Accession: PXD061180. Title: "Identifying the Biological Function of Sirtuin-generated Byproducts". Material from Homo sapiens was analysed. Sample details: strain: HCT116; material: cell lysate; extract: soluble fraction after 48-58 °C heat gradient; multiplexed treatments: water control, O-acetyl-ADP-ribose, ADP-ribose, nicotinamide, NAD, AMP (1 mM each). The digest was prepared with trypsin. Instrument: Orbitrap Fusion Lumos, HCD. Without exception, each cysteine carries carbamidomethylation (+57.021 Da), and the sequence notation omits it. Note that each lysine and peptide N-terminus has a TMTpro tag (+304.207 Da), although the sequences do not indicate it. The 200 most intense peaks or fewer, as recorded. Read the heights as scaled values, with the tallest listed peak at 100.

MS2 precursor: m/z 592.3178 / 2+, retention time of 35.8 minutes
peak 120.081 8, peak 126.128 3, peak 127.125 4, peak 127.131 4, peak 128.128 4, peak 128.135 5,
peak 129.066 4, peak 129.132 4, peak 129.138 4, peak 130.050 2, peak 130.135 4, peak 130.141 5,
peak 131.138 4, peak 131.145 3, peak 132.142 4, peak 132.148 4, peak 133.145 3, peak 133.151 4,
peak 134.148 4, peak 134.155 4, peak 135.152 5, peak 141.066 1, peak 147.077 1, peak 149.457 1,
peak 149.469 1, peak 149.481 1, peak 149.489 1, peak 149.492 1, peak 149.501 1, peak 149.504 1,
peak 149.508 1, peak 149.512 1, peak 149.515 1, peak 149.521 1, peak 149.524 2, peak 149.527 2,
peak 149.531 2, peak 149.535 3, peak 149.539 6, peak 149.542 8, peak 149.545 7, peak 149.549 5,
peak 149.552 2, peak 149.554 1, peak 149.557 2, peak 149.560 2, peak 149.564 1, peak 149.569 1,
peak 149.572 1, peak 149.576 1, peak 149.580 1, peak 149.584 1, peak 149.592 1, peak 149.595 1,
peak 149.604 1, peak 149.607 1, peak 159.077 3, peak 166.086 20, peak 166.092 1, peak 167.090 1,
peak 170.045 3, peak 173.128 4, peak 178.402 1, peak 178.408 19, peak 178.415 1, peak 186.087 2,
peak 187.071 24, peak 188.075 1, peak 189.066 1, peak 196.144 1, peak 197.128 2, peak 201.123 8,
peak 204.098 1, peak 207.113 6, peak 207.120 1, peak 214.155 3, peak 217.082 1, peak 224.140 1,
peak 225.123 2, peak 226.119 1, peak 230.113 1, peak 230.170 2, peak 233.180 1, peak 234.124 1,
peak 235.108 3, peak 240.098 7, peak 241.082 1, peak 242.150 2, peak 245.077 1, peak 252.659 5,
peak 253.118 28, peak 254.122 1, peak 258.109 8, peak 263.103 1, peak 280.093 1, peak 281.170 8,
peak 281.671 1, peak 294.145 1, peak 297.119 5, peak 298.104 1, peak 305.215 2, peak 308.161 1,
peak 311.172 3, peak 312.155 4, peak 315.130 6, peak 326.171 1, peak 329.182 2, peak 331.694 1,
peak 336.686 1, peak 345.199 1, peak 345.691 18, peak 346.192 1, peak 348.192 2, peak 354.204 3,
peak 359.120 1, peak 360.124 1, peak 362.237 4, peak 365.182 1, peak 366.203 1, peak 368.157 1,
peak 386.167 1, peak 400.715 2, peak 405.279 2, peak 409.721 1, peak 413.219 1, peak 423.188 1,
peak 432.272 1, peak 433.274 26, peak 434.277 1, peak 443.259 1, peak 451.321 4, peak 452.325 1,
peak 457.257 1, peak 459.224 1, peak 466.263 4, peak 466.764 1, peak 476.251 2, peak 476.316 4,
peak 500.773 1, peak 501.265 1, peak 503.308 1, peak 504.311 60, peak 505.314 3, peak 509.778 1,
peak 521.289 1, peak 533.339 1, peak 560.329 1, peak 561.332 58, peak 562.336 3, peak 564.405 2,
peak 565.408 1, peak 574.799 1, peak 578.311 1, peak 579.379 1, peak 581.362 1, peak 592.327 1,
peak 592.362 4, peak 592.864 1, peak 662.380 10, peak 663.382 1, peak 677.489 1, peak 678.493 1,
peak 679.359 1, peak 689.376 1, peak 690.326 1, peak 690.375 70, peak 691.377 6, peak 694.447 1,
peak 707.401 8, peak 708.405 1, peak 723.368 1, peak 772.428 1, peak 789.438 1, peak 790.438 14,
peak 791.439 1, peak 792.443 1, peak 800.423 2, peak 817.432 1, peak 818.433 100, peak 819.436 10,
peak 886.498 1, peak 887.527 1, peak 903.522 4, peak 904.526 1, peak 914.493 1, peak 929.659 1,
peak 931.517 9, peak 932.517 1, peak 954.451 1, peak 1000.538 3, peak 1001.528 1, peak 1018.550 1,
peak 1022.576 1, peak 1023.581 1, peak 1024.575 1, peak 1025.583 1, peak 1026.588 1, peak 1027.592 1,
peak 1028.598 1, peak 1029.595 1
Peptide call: GAAGEQLSF - confident
Mods: only the fixed ones; Monoisotopic mass: 1182.6205 Da; Mass error: +0.4 ppm; Intensity explained: 74%; Cleavages seen: 8 of 8; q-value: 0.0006; Observed mass: 1182.621 Da; Cleavage: one end was not made by the enzyme; Residues whose order the peaks leave open: none
Interpreted peaks: y1 (166.09), y2 (253.12), y3 (366.20), b1 (362.24), b2 (433.27), b3 (504.31), b4 (561.33), b5 (690.38), b6 (818.43), b7 (931.52), b8 (1018.55), y2-H2O (235.11), y3-H2O (348.19), y4-H2O (476.25), b6-H2O (800.42), b7-NH3 (914.49), b8-H2O (1000.54), b8-NH3 (1001.53), a2 (405.28), a3 (476.32), a4 (533.34), a5 (662.38), a6 (790.44), a7 (903.52), int(AG) (129.07), int(GE-CO) (159.08), int(LS-CO) (173.13), int(GE) (187.07), int(LS) (201.12), int(QL-CO) (214.16), int(EQ-CO) (230.11), int(EQ-H2O) (240.10), int(QL) (242.15), int(EQ) (258.11), int(GEQ-H2O) (297.12), int(QLS-H2O) (311.17), int(GEQ) (315.13), int(QLS) (329.18), int(AGEQ) (386.17), immonium F (120.08), intact tag (305.22), reporter ion (126.13), reporter ion (127.13), reporter ion (127.13), reporter ion (128.13), reporter ion (128.14), reporter ion (129.13), reporter ion (129.14), reporter ion (130.14), reporter ion (130.14), reporter ion (131.14), reporter ion (131.15), reporter ion (132.14), reporter ion (132.15), reporter ion (133.15), reporter ion (133.15), reporter ion (134.15), reporter ion (134.16), reporter ion (135.15), y1 isotope (167.09), int(GE) isotope (188.08), y2 isotope (254.12), b2 isotope (434.28), b3 isotope (505.31), b4 isotope (562.34), a5 isotope (663.38), b5 isotope (691.38), a6 isotope (791.44), a6 2nd isotope (792.44), b6 isotope (819.44), a7 isotope (904.53), b7 isotope (932.52)